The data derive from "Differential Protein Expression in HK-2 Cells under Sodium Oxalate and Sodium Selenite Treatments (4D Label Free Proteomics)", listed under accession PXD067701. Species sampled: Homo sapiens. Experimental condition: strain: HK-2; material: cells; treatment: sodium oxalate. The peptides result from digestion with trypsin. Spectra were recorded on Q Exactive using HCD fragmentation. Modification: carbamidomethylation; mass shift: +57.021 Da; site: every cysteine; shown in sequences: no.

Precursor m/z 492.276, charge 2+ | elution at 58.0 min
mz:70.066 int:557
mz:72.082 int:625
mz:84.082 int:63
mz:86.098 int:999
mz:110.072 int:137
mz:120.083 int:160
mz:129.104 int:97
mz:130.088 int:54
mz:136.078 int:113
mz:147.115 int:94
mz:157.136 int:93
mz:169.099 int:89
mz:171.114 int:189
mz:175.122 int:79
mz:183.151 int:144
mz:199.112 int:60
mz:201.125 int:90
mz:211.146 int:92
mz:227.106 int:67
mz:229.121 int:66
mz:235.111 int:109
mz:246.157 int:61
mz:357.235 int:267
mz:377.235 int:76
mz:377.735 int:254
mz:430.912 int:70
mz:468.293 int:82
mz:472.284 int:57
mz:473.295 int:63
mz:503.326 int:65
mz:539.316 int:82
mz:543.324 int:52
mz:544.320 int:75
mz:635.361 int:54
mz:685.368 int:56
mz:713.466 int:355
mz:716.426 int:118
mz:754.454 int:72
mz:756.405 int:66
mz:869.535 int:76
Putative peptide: GGIAYFLSR - low, 60%
Neutral mass: 982.537 Da
What each peak is: 86.10 is Imm-L/I, 120.08 is Imm-F, 136.08 is Imm-Y, 175.12 is y1, 685.37 is y5, 756.41 is y6